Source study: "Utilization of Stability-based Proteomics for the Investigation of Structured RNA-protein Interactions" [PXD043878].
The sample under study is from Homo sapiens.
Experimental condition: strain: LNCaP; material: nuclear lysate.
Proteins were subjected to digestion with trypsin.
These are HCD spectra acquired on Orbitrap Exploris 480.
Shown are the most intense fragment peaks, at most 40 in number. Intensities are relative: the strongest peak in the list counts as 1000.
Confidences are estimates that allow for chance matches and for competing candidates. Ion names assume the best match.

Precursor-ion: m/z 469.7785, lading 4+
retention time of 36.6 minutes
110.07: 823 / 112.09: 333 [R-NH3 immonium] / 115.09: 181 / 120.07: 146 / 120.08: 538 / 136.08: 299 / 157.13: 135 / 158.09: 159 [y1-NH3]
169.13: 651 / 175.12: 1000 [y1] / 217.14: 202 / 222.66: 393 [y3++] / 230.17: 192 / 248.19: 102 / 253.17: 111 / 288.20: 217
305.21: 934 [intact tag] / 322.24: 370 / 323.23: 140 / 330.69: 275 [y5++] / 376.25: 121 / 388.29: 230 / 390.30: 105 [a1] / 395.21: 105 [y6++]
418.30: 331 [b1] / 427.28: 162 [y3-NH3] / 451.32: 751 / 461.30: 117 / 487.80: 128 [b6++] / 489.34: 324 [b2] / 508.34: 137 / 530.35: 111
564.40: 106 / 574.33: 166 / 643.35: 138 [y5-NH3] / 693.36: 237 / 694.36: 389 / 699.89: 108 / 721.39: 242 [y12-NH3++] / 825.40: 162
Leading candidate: (+304.21)-LAIRESIESEIRR - 99%
Mods: a TMTpro tag on the N-terminus | Molecular formula: C74[13C]7H143N23[15N]2O25 | Precursor error: -0.7 ppm | Share of listed intensity explained: 41% | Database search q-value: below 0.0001 | Order not fixed by the main ion series: I3-S6, S9-E10, I11-R12